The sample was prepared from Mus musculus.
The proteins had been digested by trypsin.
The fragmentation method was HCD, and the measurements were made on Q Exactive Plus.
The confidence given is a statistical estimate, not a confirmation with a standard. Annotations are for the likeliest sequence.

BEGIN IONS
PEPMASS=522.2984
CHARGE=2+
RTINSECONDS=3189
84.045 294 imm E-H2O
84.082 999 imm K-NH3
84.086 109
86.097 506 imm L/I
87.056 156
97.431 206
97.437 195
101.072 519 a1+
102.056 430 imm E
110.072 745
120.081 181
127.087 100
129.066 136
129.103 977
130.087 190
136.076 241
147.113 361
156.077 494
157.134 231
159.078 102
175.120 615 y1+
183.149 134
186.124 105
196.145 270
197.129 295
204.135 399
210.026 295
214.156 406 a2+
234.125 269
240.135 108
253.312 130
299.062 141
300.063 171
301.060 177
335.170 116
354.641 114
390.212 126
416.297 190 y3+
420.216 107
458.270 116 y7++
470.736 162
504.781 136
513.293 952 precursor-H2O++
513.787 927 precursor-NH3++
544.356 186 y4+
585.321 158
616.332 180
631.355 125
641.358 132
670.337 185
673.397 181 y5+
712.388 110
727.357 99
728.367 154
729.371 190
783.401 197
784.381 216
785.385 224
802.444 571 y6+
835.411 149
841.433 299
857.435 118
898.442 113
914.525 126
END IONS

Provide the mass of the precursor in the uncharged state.
1042.582 Da, from (m/z − 1.00728) × 2.

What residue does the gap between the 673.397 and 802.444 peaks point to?
The gap equals 129.047 and corresponds to glutamate (E), which has a residue mass of 129.043.

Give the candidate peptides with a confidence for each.
QIEEQIKR 99%

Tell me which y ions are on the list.
y1, y3, y4, y5, y6 and y7.

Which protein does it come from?
Striatin-4 (Strn4, P58404), residues 239 to 246.